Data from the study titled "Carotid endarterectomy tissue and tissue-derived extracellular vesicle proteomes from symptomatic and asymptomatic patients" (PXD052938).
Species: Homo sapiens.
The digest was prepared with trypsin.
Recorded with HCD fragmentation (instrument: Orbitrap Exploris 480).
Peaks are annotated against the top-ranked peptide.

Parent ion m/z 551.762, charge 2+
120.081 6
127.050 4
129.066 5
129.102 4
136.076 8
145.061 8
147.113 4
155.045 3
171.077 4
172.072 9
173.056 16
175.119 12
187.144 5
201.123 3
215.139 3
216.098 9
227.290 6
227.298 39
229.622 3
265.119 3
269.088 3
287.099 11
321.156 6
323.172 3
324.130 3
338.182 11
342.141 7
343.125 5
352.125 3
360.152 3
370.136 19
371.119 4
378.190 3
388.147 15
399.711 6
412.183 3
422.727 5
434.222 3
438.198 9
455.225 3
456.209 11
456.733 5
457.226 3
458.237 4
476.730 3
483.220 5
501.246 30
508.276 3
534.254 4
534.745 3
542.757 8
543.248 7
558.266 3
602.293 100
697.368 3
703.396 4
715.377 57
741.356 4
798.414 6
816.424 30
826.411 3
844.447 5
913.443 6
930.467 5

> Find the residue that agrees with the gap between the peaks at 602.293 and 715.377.
The gap amounts to 113.084; the matching residue is leucine or isoleucine (L/I) at residue mass 113.084.

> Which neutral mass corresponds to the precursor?
A neutral mass of 1101.509 Da follows from (m/z − 1.00728) × 2.

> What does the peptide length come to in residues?
Peptide length = 9 residues.

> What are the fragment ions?
ion	m/z
y1 +R	175.119
y2 +Y	338.182
y3 +Y	501.246
y4 +T	602.293
y5 +L	715.377
y6 +T	816.424
y7 +N	930.467
b2 +DG	173.056
b3 +N	287.099
b4 +T	388.147
y2-NH3	321.156
y5-H2O	697.368
y6-H2O	798.414
y6-H2O^2+	399.711
y7-NH3	913.443
y7-H2O^2+	456.733
y7-NH3^2+	457.226
b2-H2O	155.045
b3-H2O	269.088
b4-H2O	370.136
b4-NH3	371.119
b5-H2O	483.220
a2	145.061
a4	360.152
precursor-H2O^2+	542.757
precursor-NH3^2+	543.248
internal GN	172.072
internal TL-CO	187.144
internal TL	215.139
internal NT	216.098
internal TY	265.119
imm Y	136.076

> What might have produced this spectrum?
DGNTLTYYR
How sure: 0.99

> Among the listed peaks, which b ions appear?
b2, b3 and b4.

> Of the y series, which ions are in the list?
y1, y2, y3, y4, y5, y6 and y7.